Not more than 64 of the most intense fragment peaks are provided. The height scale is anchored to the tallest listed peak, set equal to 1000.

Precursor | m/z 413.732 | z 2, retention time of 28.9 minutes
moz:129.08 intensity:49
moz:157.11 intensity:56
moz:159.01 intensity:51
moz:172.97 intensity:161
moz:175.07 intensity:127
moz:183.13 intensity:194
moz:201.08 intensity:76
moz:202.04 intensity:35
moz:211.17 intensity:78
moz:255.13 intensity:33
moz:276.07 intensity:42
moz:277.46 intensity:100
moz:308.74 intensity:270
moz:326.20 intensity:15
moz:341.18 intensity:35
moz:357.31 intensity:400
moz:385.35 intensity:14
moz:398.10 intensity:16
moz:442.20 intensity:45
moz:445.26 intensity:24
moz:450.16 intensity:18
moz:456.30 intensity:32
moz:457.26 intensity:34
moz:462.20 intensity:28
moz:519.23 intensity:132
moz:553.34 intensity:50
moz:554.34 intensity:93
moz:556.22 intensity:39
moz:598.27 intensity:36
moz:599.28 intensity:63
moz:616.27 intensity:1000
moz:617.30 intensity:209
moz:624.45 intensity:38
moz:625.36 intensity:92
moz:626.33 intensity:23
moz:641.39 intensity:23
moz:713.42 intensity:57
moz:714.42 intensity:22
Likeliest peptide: LPPGWTR
Chance of being right: 99%
Formula: C39H59N11O9
Cleavages seen: 6 of 6
From protein: WD repeat-containing protein 81 (Wdr81, Q5ND34)
Residues: 96-102
Neutral mass: 825.449 Da
Order not shown by the fragments: none
Peak assignments:
175.07: y_1
276.07: y_2
462.20: y_3
519.23: y_4
616.27: y_5
308.74: y_5++
713.42: y_6
357.31: y_6++
211.17: b_2
157.11: y_1-H2O
445.26: y_3-NH3
598.27: y_5-H2O
599.28: y_5-NH3
183.13: a_2
159.01: W immonium
617.30: y_5 isotope
714.42: y_6 isotope

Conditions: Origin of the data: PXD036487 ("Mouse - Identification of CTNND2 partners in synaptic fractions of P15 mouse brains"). The material is from Mus musculus. Experimental condition: strain: Swiss; material: brain synaptic membrane fraction; time: postnatal day 15. The digesting enzyme was trypsin. MS instrument: Orbitrap Fusion | fragmentation: HCD. The fragment scans are low resolution (about ±0.5 m/z).